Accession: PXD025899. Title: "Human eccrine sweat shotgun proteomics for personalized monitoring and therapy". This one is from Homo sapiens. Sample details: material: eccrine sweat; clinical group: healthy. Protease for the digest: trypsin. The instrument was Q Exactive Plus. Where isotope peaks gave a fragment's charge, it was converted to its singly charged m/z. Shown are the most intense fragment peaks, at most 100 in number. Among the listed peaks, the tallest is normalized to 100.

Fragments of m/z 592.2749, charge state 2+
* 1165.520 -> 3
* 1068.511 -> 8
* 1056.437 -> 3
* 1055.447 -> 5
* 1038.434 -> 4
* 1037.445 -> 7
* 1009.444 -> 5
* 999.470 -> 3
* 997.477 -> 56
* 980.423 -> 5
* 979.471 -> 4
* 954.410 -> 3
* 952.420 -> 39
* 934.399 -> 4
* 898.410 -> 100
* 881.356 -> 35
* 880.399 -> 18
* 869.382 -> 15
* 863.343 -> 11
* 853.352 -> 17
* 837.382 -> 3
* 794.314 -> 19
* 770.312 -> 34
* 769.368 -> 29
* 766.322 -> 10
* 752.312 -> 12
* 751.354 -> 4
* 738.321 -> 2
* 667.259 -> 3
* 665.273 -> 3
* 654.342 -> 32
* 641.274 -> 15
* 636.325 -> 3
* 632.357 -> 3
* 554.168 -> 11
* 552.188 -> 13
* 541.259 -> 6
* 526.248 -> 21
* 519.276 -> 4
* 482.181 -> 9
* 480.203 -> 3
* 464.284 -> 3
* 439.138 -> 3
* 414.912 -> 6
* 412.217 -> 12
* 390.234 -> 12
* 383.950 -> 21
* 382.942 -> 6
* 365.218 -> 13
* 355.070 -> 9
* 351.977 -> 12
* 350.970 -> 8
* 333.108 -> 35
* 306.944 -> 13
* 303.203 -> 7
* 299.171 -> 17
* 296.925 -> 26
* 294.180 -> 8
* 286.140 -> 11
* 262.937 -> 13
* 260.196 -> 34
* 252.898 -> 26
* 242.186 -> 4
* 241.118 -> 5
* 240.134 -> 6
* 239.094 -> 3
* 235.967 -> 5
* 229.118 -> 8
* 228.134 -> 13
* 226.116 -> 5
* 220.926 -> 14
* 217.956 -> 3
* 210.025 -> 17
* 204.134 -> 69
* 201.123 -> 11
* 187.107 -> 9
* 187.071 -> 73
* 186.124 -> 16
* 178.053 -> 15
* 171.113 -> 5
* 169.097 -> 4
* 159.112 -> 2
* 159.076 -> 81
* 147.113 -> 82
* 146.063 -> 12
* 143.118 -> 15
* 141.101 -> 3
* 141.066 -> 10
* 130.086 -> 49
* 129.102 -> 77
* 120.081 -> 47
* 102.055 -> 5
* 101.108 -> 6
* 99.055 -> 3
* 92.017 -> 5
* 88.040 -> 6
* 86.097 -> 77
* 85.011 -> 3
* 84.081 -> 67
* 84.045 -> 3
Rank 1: DAVEDLESVGK with a sodium ion in place of a proton (+21.982 Da); the site is not settled
Probability: 90%
Protein match: Dermcidin (DCD, P81605)
Assignments: 84.045 is E-H2O immonium, 84.081 is K-NH3 immonium, 86.097 is L/I immonium, 88.040 is a1, 101.108 is K immonium, 102.055 is E immonium, 129.102 is y1-H2O, 130.086 is y1-NH3, 143.118 is internal AV-CO, 147.113 is y1, 159.076 is a2, 171.113 is internal AV, 186.124 is y2-H2O, 187.071 is b2, 187.107 is y2-NH3, 201.123 is internal DL-CO, 204.134 is y2, 229.118 is internal DL, 286.140 is b3, 303.203 is y3, 390.234 is y4, 519.276 is y5, 526.248 is y10-NH3 2+, 552.188 is b5, 632.357 is y6, 665.273 is b6, 766.322 is a7, 794.314 is b7, 853.352 is a8, 863.343 is b8-H2O, 880.399 is y8-H2O, 881.356 is b8, 898.410 is y8, 952.420 is a9, 979.471 is y9-H2O, 980.423 is b9, 997.477 is y9, 1009.444 is a10, 1037.445 is b10, 1068.511 is y10